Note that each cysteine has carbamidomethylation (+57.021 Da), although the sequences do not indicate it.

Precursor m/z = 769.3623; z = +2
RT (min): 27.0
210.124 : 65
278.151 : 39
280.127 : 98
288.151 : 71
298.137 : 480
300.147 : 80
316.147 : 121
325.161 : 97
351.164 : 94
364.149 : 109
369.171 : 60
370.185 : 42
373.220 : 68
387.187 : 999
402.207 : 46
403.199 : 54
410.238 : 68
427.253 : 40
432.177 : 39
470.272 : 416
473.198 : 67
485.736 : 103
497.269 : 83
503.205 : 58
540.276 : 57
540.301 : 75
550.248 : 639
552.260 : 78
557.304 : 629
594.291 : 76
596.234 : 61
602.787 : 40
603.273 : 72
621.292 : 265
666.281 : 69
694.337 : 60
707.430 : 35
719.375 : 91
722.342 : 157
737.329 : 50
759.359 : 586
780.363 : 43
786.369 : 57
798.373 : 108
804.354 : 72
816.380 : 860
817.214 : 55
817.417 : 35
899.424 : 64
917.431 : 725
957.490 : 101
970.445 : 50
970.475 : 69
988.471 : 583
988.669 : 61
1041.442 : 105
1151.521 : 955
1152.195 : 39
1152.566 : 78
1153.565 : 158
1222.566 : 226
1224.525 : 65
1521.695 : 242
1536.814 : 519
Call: [+42.0106]-SSVAYATGSDSPPTR [almost certain]
Chemical formula: C64H100N18O26
Precursor error: +2.9 ppm
Explained intensity: 72%
Bond coverage: 9 of 14
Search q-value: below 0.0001
Taxon: Caulobacter vibrioides
Measured neutral mass: 1536.710 Da
Stretches of unproven order: S1-V3, S9-D10, P13-R15
Peak annotations:
373.220  y3+
470.272  y4+
557.304  y5+
759.359  y7+
816.380  y8+
917.431  y9+
988.471  y10+
1151.521  y11+
1222.566  y12+
316.147  b3+
387.187  b4+
550.248  b5+
621.292  b6+
722.342  b7+
540.276  y5-NH3+
798.373  y8-H2O+
899.424  y9-H2O+
970.445  y10-H2O+
485.736  y10-H2O++
602.787  y12-H2O++
298.137  b3-H2O+
369.171  b4-H2O+
603.273  b6-H2O+
288.151  a3+
694.337  a7+

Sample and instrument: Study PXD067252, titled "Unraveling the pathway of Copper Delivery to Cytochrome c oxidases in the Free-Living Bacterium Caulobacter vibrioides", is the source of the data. The sample was taken from Caulobacter vibrioides NA1000. Sample conditions: strain: NA1000; material: whole cells. Protease used: trypsin. Instrument used: timsTOF Pro.